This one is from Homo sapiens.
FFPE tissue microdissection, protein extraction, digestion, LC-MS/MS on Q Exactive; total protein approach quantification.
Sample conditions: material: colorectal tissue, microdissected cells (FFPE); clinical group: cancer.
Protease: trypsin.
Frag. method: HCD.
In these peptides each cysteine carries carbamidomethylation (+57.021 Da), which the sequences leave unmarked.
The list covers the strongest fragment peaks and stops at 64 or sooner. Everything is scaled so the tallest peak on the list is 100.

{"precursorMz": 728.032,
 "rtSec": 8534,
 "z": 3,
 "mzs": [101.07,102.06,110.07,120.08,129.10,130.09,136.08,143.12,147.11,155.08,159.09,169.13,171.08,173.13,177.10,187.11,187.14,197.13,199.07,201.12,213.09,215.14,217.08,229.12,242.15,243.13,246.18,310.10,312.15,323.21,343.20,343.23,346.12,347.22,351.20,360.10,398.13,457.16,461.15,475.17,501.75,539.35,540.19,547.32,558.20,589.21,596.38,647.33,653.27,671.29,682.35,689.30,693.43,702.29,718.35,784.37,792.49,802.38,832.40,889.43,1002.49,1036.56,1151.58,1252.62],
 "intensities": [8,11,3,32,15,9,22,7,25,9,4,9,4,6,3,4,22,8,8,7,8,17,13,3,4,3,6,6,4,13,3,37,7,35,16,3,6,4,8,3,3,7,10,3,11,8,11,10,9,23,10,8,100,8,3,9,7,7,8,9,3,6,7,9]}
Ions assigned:
m/z 693.43: y7
m/z 343.23: y3
m/z 347.22: y7²⁺
m/z 147.11: y1
m/z 671.29: b6-H2O
m/z 187.14: int(TI-CO)
m/z 215.14: int(TI)
m/z 351.20: int(VPGP)
m/z 129.10: y1-H2O
m/z 217.08: b2
m/z 596.38: y6
m/z 558.20: b5-H2O
m/z 102.06: a1
m/z 682.35: y13-NH3²⁺
m/z 784.37: b7-H2O
m/z 155.08: int(PG)
m/z 130.09: y1-NH3
m/z 1252.62: y12
m/z 169.13: int(VP-CO)
m/z 101.07: imm Q
m/z 461.15: int(TDED)
m/z 689.30: b6
m/z 197.13: int(VP)
m/z 199.07: b2-H2O
m/z 802.38: b7
m/z 539.35: y5
m/z 792.49: y8
m/z 346.12: b3
m/z 1151.58: y11
m/z 246.18: y2
m/z 1036.56: y10
m/z 312.15: int(DVP)
m/z 457.16: b4-H2O
m/z 242.15: int(IQ)
m/z 475.17: b4
m/z 343.20: int(IQT)
m/z 360.10: int(DED)
m/z 547.32: int(PGPVPV)
Suggested sequence: ESEETIIQTDEDVPGPVPVK, almost certain, 99%
Bonds covered: 15 of 19
Protein's organism: Homo sapiens
Precursor neutral mass: 2181.074 Da